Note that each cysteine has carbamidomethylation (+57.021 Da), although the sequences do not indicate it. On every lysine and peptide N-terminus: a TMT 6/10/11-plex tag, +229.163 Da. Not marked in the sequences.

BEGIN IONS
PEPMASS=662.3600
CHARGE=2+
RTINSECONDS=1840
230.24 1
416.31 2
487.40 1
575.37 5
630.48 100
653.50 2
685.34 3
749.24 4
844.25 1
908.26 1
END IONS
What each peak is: 575.37 y3 +QAK; 416.31 b1 +W; 749.24 b4 +AM[+15.9949]D
Proposed peptide: WAM[+15.9949]DQAK
How sure: 0.90
Other possibilities: none
Modifications: oxidation on M3 | Molecular formula: C53[13C]8H96N12[15N]2O16S | Calculated mass: 1322.7059 Da | Matched intensity: 9% | Bond coverage: 2 of 6 | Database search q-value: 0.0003 | Species: Homo sapiens | Neutral mass: 1322.705 Da | Order taken from the database: A2-D4, Q5-K7

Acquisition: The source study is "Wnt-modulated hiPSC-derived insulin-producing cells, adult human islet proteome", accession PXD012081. The sample analysed here came from Homo sapiens. The sample: run type: fraction series; material: hiPSC-derived pancreatic endocrine cells and adult pancreatic islets (mixed in TMT pool); extract: basic pH reversed-phase peptide fraction. Peptides were generated by digestion with trypsin. Note that the data were acquired on Orbitrap Fusion with CID fragmentation. Low-resolution MS/MS; allow 0.5 m/z on fragment masses.